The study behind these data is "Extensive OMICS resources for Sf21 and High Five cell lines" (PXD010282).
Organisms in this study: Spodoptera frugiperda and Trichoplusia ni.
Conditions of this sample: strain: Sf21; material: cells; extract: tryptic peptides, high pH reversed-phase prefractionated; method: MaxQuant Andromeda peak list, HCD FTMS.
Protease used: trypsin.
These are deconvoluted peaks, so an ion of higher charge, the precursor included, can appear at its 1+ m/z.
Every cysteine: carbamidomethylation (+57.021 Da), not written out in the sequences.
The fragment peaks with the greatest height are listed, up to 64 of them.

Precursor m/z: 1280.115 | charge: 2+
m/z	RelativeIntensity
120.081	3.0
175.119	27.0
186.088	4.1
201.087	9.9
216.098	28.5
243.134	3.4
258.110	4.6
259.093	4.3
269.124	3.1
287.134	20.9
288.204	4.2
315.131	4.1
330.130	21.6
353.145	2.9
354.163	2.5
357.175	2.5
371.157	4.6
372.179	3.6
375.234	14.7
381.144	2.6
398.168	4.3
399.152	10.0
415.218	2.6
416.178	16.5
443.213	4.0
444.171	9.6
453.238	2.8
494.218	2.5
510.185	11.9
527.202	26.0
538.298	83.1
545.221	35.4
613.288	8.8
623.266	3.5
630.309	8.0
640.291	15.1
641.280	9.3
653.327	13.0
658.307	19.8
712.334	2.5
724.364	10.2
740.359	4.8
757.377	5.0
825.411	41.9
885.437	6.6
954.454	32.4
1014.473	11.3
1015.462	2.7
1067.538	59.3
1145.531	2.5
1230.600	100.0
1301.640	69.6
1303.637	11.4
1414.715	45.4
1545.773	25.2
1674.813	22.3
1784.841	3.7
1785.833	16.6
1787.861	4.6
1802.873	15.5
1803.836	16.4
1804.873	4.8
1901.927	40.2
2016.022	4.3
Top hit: TNAEEIVQEMLAYLETADYSIR 0.99
Modifications: none
Chemical formula: C111H175N27O40S
Bonds covered: 20 of 21
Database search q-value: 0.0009
Measured neutral mass: 2558.215 Da
Explained peaks:
y1 175.119
internal-NA 186.088
internal-AE 201.087
b2 216.098
internal-EI 243.134
internal-QE 258.110
internal-EE 259.093
b3-H2O 269.124
b3 287.134
y2 288.204
internal-NAE 315.131
internal-AEE 330.130
internal-VQE 357.175
internal-EEI 372.179
y3 375.234
b4-H2O 398.168
b4-NH3 399.152
internal-LETA 415.218
b4 416.178
internal-AEEI 443.213
internal-NAEE 444.171
y4 538.298
b5 545.221
a6 630.309
b6-H2O 640.291
b6-NH3 641.280
y5 653.327
b6 658.307
y6 724.364
b7 757.377
y7 825.411
b8 885.437
y8 954.454
b9 1014.473
y9 1067.538
b10 1145.531
y10 1230.600
y11 1301.640
y12 1414.715
y13 1545.773
y14 1674.813
y15-H2O 1784.841
y15-NH3 1785.833
y15 1802.873
y16 1901.927